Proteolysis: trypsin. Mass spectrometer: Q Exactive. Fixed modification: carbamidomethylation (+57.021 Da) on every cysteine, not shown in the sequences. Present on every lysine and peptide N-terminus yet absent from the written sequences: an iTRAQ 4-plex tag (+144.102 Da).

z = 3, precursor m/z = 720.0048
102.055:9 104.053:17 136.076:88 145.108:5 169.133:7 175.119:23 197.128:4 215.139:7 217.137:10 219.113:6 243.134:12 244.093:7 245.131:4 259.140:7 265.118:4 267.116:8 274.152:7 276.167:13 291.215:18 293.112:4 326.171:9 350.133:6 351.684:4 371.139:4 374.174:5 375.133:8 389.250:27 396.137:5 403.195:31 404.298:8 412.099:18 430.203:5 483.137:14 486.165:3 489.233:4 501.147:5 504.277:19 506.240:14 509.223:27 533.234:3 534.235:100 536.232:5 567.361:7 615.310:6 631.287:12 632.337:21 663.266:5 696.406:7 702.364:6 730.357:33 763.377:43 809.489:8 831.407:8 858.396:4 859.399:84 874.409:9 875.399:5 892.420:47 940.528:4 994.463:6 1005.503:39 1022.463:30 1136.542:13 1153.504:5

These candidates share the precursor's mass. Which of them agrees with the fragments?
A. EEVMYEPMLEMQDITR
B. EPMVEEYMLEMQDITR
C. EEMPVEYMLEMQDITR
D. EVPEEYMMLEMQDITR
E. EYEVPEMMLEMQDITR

Result: C, EEMPVEYMLEMQDITR. Count of matched b and y ions: 13 for A, 14 for B, 17 for C, 12 for D and 12 for E.

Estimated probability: 0.99
What each peak is: 534.235: b3, 136.076: imm. Y, 859.399: b6, 892.420: y7, 763.377: y6, 1005.503: y8, 730.357: b5, 403.195: b2, 1022.463: b7, 389.250: y3, 175.119: y1, 632.337: y5, 504.277: y4, 104.053: imm. M, 506.240: a3, 1136.542: y9, 276.167: y2, 631.287: b4, 243.134: int LE, 217.137: int ML-CO, 326.171: int PVE, 102.055: imm. E, 874.409: y7-H2O, 831.407: a6, 375.133: int MQD, 244.093: int QD, 259.140: y2-NH3, 169.133: int PV-CO, 274.152: b1, 215.139: int IT, 615.310: y5-NH3, 702.364: a5, 994.463: a7, 1153.504: b8, 875.399: y7-NH3, 374.174: int MLE, 145.108: intact tag, 245.131: int ML, 197.128: int PV, 265.118: int EY-CO, 293.112: int EY, 489.233: int PVEY